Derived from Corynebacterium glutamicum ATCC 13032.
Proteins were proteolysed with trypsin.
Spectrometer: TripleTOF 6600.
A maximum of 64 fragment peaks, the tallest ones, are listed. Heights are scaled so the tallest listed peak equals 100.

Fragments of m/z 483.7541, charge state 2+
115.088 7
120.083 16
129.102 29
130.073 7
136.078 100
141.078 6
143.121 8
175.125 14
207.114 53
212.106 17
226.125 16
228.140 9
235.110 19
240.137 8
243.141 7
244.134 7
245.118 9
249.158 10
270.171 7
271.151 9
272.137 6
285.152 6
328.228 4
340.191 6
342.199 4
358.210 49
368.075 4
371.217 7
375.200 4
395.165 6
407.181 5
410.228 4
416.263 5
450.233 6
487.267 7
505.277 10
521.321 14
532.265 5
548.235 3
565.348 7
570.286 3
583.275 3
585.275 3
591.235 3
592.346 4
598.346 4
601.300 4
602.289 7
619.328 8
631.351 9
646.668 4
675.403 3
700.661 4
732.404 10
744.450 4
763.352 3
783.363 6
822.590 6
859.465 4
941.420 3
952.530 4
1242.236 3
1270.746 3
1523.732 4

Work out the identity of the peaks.
y3 +PNK	358.210
y4 +F	505.277
y5 +N	619.328
y6 +L	732.404
b2 +AY	235.110
y1-H2O	129.102
y2-NH3	244.134
y4-H2O	487.267
y5-NH3	602.289
a2	207.114
imm F	120.083
imm Y	136.078

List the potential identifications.
1) AYLNFPNK (99%)

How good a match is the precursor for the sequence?
The m/z should be 483.7558 in theory, so the error is -3.5 ppm.

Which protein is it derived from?
dCTP deaminase, dUMP-forming (dcd, Q8NLT9), residues 182 to 189.

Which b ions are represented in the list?
b2.